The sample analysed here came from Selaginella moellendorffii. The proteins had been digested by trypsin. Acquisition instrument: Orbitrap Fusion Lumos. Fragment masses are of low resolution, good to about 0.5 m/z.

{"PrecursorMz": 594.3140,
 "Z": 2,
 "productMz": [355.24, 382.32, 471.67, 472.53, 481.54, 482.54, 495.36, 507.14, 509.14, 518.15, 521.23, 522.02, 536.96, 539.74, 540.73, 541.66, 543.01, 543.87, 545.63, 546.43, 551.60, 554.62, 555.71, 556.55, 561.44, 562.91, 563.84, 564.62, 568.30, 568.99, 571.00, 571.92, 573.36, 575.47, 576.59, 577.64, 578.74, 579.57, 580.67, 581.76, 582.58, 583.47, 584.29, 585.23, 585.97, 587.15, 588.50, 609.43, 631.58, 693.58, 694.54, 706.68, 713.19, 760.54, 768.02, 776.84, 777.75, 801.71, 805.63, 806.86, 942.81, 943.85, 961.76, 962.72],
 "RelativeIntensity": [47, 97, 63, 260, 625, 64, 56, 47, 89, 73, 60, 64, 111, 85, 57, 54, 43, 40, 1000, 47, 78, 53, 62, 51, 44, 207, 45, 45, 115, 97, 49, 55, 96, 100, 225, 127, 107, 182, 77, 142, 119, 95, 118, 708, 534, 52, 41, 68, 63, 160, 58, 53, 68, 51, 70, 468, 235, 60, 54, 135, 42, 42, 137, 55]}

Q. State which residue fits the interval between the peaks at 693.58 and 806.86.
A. A residue mass of 113.08, that of leucine or isoleucine (L/I), matches the observed gap of 113.28.

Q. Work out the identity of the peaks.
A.
mz,ion
579.57,y5
693.58,y6
806.86,y7
472.53,y8^2
536.96,y9^2
382.32,b3
495.36,b4
609.43,b5
805.63,b7
585.23,precursor-18^2
580.67,y5 M+1
694.54,y6 M+1

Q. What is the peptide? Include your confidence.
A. DEHLNPVHVK
Match probability: 0.99

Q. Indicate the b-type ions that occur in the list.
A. b3, b4, b5 and b7.

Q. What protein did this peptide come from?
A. GOLD domain-containing protein (SELMODRAFT_126578, D8SWG0), residues 131 to 140; number of other genes with the same peptide: 1.